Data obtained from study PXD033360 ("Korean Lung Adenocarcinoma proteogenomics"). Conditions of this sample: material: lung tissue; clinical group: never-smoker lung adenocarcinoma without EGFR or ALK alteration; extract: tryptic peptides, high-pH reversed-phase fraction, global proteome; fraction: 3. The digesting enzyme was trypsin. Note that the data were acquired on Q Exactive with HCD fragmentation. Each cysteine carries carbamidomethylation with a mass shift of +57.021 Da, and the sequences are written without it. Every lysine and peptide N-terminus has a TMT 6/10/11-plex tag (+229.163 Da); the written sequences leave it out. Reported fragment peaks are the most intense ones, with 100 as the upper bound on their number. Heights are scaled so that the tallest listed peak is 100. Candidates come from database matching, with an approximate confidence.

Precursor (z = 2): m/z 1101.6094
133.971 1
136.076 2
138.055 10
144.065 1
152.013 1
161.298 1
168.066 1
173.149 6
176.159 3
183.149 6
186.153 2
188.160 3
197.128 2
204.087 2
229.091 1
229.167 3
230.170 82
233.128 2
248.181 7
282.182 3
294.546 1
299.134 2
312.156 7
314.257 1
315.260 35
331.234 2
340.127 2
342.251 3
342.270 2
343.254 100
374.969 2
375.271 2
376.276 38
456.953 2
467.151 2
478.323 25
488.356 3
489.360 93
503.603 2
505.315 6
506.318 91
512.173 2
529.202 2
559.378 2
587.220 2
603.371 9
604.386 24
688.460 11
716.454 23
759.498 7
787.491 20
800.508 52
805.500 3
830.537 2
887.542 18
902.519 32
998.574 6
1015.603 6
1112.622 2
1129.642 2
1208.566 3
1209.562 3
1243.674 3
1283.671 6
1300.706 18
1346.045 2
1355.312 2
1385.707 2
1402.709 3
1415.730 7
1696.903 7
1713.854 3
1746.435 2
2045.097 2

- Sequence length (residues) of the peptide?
  Its length is 16 residues.

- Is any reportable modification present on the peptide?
  Yes, it bears deamidation on N6.

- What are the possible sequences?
    LYPIAN[Deamidated]GNNQSPVDIK | almost certain, 99%

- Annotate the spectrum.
  343.254 → b1
489.360 → y2
506.318 → b2
230.170 → tag ion
800.508 → y5
376.276 → y1
315.260 → a1
902.519 → b6
478.323 → a2
604.386 → y3
716.454 → b4
787.491 → b5
887.542 → y6
1300.706 → y10
688.460 → a4
603.371 → b3
1415.730 → y11
759.498 → a5
1696.903 → y14
312.156 → PVD internal
1015.603 → y7
1283.671 → y10-NH3
998.574 → y7-NH3
1713.854 → b14
1402.709 → b11
282.182 → PIA internal
1243.674 → y9
197.128 → PV internal
1129.642 → y8
1112.622 → y8-NH3
136.076 → immonium Y
229.091 → NN internal

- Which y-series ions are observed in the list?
  y1, y2, y3, y5, y6, y7, y8, y9, y10, y11 and y14.

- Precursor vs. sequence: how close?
  The calculated value is m/z 1101.6122, and the resulting error is -2.5 ppm.